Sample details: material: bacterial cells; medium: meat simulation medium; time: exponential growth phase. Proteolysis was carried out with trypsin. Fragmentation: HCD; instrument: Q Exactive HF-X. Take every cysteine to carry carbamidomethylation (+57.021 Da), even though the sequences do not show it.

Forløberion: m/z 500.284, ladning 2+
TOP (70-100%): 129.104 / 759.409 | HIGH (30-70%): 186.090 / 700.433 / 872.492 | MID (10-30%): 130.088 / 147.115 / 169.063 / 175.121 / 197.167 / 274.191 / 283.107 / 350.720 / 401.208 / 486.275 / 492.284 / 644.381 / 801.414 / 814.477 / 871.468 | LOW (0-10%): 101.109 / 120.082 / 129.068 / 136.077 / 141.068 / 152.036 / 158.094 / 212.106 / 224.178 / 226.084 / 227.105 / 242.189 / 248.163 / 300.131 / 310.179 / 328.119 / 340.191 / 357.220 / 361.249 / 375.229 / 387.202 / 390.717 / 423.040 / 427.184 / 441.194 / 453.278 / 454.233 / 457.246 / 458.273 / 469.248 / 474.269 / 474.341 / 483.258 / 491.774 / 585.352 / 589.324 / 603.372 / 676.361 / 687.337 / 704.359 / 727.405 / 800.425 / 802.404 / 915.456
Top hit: KAIETFYK
Reliability: 90%
Lower-ranked matches: GQNPELLTK (5%)
Different peptides fit this precursor.
Modified residues: none; Elemental formula: C48H74N10O13; Share of listed intensity explained: 24%; From protein: UDP-N-acetylmuramoyl-L-alanyl-D-glutamate--2,6-diaminopimelate ligase (murE, A0AAW9JXV3); Residues: 484-491; Precursor neutral mass: 998.553 Da; Order taken from the database: E4-T5
Peak assignments (first sequence): a1 at 101.109, imm(F) at 120.082, y1-H2O at 129.104, y1-NH3 at 130.088, imm(Y) at 136.077, y1 at 147.115, y2 at 310.179, y3 at 457.246, p-NH3^2+ at 491.774, y5 at 687.337, y6 at 800.425, y7 at 871.468
Looks chimeric with: KIDGIAEVR/2 at m/z 500.80, with y1 at 175.121, b2 at 242.189, y2 at 274.191, y4 at 474.269, y6 at 644.381, b7 at 727.405, y7 at 759.409, y8 at 872.492